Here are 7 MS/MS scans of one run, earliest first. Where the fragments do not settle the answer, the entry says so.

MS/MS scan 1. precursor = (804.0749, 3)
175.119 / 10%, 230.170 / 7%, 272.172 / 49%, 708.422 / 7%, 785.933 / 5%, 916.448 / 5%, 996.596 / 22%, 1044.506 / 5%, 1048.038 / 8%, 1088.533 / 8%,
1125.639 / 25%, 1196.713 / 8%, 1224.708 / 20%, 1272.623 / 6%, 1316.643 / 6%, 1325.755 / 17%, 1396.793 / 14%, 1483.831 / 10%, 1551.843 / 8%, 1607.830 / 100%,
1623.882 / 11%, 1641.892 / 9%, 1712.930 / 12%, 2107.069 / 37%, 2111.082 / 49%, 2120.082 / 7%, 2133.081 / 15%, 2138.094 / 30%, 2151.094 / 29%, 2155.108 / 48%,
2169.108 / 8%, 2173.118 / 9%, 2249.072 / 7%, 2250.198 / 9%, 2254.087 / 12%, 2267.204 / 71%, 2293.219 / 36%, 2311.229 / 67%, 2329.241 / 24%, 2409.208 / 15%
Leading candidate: (+304.21)-K(+304.21)GSDEVTASSAATGTS(+79.97)PR [probable]
Precursor mass error: -0.2 ppm
Share of listed intensity explained: 27%
Neutral mass: 2409.203 Da
Explained peaks: 175.12 [y1]; 272.17 [y2]; 785.93 [b10²⁺]; 916.45 [y10-H3PO4]; 996.60 [b4]; 1088.53 [y12-H3PO4]; 1125.64 [b5]; 1196.71 [a6]; 1224.71 [b6]; 1316.64 [y14-H3PO4]; 1325.76 [b7]; 1396.79 [b8]; 1483.83 [b9]; 1623.88 [b11-H2O]; 1641.89 [b11]; 1712.93 [b12]

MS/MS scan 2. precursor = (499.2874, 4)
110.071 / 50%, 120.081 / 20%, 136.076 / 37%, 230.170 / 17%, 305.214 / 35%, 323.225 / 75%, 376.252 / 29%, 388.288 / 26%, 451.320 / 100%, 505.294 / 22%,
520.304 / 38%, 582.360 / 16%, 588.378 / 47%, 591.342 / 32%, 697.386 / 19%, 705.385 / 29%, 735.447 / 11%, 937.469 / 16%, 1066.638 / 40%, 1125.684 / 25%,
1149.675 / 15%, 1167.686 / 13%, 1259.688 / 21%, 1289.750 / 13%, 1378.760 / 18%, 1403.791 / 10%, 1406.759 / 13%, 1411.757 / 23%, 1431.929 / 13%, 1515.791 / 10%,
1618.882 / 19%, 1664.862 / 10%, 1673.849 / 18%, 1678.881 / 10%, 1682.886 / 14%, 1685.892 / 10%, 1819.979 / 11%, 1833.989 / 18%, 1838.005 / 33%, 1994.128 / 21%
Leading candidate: (+304.21)-AEEK(+304.21)TEDMK(+304.21) as its M+1 isotope [probable]
Share of listed intensity explained: 31%
Neutral mass: 1993.120 Da (M+1 peak)
Explained peaks: 305.21 [intact tag]; 376.25 [b1]; 451.32 [y1]; 505.29 [b2]; 582.36 [y2]; 697.39 [y3]; 1066.64 [b4]; 1149.68 [b5-H2O]; 1167.69 [b5]; 1411.76 [b7]

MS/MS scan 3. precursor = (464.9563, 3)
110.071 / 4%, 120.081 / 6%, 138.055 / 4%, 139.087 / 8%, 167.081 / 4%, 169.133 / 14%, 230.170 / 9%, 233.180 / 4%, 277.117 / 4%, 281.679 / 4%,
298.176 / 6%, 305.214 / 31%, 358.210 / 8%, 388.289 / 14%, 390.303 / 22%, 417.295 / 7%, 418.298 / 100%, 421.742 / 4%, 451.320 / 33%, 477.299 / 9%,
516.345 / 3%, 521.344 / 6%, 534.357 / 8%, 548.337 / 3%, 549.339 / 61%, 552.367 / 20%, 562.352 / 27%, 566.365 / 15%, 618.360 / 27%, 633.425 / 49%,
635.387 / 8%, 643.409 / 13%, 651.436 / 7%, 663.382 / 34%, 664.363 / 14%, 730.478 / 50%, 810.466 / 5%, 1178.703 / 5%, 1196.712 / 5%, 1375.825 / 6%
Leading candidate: not identified
Neutral mass: 1391.847 Da

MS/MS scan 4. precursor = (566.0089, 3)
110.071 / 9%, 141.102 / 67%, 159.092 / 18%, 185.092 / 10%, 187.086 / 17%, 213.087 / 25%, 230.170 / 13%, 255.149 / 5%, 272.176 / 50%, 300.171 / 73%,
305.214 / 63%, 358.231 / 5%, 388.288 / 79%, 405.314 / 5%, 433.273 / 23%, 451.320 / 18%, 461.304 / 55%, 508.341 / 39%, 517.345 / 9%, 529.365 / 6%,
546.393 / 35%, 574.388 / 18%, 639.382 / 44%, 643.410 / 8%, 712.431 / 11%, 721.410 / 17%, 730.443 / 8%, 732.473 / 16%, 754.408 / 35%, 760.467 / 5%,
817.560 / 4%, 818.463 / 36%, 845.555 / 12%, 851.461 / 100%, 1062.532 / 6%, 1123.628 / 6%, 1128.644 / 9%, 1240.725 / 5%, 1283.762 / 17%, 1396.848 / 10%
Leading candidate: LWLK(+304.21)PDMGK(+304.21) [secure]
Precursor mass error: +0.6 ppm
Share of listed intensity explained: 58%
Neutral mass: 1695.005 Da
Explained peaks: 159.09 [W immonium]; 185.09 [int(PD-CO)]; 213.09 [int(PD)]; 272.18 [a2]; 300.17 [b2]; 305.21 [intact tag]; 451.32 [y1]; 508.34 [y2]; 546.39 [int(LK(+304.21))]; 639.38 [y3]; 732.47 [int(WLK(+304.21))]; 754.41 [y4]; 817.56 [a4]; 845.56 [b4]; 851.46 [y5]; 1283.76 [y6]; 1396.85 [y7]

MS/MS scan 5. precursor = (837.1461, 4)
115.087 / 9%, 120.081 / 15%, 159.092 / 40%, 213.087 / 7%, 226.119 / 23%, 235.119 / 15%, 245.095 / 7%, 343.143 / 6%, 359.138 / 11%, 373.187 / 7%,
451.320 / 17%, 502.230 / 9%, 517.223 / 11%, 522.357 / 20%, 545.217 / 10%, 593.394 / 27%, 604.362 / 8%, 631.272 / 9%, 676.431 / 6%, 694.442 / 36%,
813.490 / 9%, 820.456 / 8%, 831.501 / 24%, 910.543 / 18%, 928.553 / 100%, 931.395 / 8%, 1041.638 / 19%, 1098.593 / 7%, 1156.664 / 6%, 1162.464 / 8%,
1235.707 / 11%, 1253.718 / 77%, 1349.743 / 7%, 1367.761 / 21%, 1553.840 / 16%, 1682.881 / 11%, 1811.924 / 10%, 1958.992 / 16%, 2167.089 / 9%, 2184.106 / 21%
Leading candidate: STSGP(+15.99)GMPMNWPQFEEWNPDLPHTAAK(+304.21) [uncertain]; STSGPGMPM(+15.99)NWPQFEEWNPDLPHTAAK(+304.21) [outside chance]; STSGPGM(+15.99)PMNWPQFEEWNPDLPHTAAK(+304.21) [outside chance]; STSGPGMPMNW(+15.99)PQFEEWNPDLPHTAAK(+304.21) [outside chance]
Localization is not certain.
Neutral mass: 3344.555 Da
Explained peaks, taking the likeliest candidate: 120.08 [F immonium]; 159.09 [W immonium]; 213.09 [int(PD)]; 226.12 [int(PQ)]; 235.12 [int(PH)]; 343.14 [int(PMN)]; 359.14 [int(GP(+15.99)GM)]; 373.19 [int(PQF)]; 451.32 [y1]; 502.23 [int(PQFE)]; 522.36 [y2]; 593.39 [y3]; 631.27 [int(PQFEE)]; 676.43 [y4-H2O]; 694.44 [y4]; 813.49 [y5-H2O]; 831.50 [y5]; 910.54 [y6-H2O]; 928.55 [y6]; 1041.64 [y7]; 1156.66 [y8]; 1162.46 [b11]; 1235.71 [y9-H2O]; 1253.72 [y9]; 1349.74 [y10-H2O]; 1367.76 [y10]; 1553.84 [y11]; 1682.88 [y12]; 1811.92 [y13]; 1958.99 [y14]; 2167.09 [y16-NH3]; 2184.11 [y16]

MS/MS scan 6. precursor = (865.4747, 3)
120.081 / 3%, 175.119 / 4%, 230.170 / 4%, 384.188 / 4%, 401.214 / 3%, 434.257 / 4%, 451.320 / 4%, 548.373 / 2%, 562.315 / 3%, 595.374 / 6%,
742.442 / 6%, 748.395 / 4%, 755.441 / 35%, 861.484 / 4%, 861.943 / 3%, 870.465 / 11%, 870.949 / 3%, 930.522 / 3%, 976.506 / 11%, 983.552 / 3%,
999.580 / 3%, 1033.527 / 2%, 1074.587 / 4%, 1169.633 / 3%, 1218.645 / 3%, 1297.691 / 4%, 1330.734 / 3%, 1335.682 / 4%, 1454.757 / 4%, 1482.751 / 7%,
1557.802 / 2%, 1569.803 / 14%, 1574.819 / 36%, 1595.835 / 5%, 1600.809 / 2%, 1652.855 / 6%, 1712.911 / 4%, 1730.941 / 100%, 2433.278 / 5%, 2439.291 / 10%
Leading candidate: (+304.21)-SQRPVSN(+0.98)SSSFLGSLFGSK(+304.21) [probable]; (+304.21)-SQ(+0.98)RPVSNSSSFLGSLFGSK(+304.21) [outside chance]
Localization is not certain.
Precursor mass error: +1.0 ppm
Share of listed intensity explained: 26%
Neutral mass: 2593.402 Da
Explained peaks, taking the likeliest candidate: 120.08 [F immonium]; 451.32 [y1]; 595.37 [y3]; 742.44 [y4]; 755.44 [b4-H2O]; 861.94 [y14²⁺]; 999.58 [y7]; 1074.59 [b7]; 1335.68 [b10]; 1454.76 [a11]; 1482.75 [b11]; 1595.84 [b12]; 1652.86 [b13]

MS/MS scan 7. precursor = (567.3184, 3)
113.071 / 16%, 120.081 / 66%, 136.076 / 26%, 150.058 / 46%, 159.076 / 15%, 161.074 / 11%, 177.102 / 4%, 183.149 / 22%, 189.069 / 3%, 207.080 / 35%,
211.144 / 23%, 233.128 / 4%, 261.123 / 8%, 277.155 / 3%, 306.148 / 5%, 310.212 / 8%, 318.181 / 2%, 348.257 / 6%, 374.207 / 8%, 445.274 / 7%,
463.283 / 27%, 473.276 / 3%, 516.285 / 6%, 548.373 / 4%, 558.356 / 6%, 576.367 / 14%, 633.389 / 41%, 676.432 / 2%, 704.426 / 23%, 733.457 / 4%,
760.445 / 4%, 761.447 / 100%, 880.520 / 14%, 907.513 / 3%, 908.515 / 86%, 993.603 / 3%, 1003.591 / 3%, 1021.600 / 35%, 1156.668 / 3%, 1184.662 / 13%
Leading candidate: (+304.21)-ASIGAGFIYPLVGM [secure]
Precursor mass error: -0.3 ppm
Share of listed intensity explained: 93%
Neutral mass: 1698.933 Da
Explained peaks: 120.08 [F immonium]; 136.08 [Y immonium]; 150.06 [y1]; 183.15 [int(PL-CO)]; 189.07 [y2-H2O]; 207.08 [y2]; 211.14 [int(PL)]; 233.13 [int(YP-CO)]; 261.12 [int(YP)]; 277.16 [int(IY)]; 306.15 [y3]; 310.21 [int(PLV)]; 318.18 [int(GFI)]; 348.26 [a1]; 374.21 [int(IYP)]; 445.27 [b2-H2O]; 463.28 [b2]; 473.28 [int(YPLV)]; 516.29 [y5]; 548.37 [a3]; 558.36 [b3-H2O]; 576.37 [b3]; 633.39 [b4]; 676.43 [a5]; 704.43 [b5]; 733.46 [a6]; 761.45 [b6]; 880.52 [a7]; 908.52 [b7]; 993.60 [a8]; 1003.59 [b8-H2O]; 1021.60 [b8]; 1156.67 [a9]; 1184.66 [b9]

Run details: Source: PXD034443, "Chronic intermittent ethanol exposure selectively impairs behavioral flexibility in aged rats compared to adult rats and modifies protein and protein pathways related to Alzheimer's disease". Organism of origin: Rattus norvegicus. Hippocampus homogenized in 8 M urea/HEPES by sonication, reduced with TCEP, alkylated with iodoacetamide, trypsin digested; TMTpro labelled, fractionated, phosphopeptides enriched for phospho runs; analysed on Q Exactive HF. Experimental condition: material: hippocampus; time: young adult (8 weeks old at start); tmt mix: ethanol gavage and water gavage rats; fraction: 19. The proteins underwent trypsin digestion. Mass spectrometer: Q Exactive HF.